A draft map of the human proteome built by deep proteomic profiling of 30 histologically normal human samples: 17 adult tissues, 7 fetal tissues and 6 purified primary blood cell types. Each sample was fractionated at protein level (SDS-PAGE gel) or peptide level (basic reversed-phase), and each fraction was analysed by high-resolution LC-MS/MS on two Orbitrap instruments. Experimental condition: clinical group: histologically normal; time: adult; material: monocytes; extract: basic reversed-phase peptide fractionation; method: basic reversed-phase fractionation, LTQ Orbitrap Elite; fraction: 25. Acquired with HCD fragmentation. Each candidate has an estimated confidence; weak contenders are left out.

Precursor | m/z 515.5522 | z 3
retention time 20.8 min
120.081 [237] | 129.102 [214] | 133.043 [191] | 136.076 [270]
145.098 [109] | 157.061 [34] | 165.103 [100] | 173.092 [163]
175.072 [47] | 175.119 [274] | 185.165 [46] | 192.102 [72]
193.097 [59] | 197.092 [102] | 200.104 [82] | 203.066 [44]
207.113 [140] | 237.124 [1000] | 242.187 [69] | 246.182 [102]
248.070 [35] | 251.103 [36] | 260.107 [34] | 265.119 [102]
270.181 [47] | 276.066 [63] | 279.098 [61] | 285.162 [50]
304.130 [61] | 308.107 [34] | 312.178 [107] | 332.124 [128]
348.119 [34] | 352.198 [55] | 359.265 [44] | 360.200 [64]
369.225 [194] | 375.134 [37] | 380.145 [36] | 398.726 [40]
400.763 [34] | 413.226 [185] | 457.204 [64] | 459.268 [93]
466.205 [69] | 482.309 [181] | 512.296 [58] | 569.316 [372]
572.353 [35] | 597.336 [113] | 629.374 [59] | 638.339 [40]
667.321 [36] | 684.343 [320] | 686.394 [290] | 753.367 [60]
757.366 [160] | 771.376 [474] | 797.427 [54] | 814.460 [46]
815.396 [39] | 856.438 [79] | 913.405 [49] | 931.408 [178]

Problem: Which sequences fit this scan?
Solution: TYDSFC[Carbamidomethyl]SN[Deamidated]GVTHR
Certainty: very high, 99%

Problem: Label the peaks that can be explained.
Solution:
120.081  Imm-F
133.043  Imm-C(cam)
136.076  Imm-Y
175.072  DS-28 internal
175.119  y1
203.066  DS internal
237.124  a2
248.070  C[Carbamidomethyl]S internal
251.103  YD-28 internal
265.119  b2
279.098  YD internal
285.162  y5^2
308.107  FC[Carbamidomethyl] internal
312.178  y2
380.145  b3
413.226  y3
457.204  y8-18^2
466.205  y8^2
512.296  y4
569.316  y5
667.321  y6-17
684.343  y6
753.367  y7-18
771.376  y7
931.408  y8

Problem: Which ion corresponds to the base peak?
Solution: m/z 237.124 represents a2, namely the first 2 residues (TY), charge 1+, minus CO.

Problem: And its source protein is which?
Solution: Integrin beta-2 (ITGB2, P05107), residues 381 to 393.

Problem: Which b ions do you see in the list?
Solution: b2 and b3.